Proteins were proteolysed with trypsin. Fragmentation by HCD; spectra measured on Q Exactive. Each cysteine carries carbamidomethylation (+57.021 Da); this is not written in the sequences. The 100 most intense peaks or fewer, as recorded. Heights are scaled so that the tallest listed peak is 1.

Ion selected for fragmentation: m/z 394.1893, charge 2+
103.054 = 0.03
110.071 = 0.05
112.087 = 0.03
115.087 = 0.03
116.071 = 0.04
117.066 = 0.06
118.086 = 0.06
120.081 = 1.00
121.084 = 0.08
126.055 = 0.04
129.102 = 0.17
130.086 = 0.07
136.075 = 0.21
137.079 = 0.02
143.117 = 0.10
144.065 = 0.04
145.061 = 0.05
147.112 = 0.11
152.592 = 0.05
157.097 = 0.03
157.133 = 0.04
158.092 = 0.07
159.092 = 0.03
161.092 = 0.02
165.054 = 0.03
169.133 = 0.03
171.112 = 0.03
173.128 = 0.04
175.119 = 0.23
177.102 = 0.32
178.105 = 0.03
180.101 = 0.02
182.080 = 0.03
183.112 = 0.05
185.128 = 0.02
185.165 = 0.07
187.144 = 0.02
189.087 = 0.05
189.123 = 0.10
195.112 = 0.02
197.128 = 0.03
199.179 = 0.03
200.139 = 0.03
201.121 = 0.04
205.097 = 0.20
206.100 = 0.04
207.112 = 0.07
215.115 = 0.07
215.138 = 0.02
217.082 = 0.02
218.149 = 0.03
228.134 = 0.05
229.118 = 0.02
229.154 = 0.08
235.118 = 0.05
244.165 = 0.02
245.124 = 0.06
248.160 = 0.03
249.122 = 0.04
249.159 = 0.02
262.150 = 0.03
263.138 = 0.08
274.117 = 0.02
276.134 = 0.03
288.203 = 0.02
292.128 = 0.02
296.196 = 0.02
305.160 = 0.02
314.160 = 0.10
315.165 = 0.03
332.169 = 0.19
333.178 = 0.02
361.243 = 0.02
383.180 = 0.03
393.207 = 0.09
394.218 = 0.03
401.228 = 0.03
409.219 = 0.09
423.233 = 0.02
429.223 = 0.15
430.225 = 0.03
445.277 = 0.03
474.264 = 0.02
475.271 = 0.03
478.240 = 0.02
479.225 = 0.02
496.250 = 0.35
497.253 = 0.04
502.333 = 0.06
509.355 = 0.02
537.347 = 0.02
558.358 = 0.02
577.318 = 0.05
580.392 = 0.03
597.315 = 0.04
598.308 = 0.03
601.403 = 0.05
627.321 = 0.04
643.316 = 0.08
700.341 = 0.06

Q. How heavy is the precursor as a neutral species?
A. 786.364 Da, i.e. (m/z − 1.00728) × 2.

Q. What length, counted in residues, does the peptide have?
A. The peptide has 7 residues.

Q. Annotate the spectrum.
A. imm(F) = 120.081; y4 = 496.250; y1 = 175.119; y3 = 409.219; y5 = 643.316; imm(F) iso1 = 121.084; y1-NH3 = 158.092; a2 = 117.066; y2-NH3 = 245.124; y6 = 700.341; b2 = 145.061; y4 iso1 = 497.253; y2 = 262.150; imm(R-NH3) = 112.087; y4-H2O = 478.240; b3-H2O = 274.117; b3 = 292.128; y4-NH3 = 479.225

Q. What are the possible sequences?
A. SGFSFSR
Reliability: 99%
Alternative assignments: n/a

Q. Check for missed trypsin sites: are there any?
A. No site was missed.

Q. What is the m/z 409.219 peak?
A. Ion: y3. m/z: 409.219. Corresponds to the last 3 residues (FSR), charge 1+.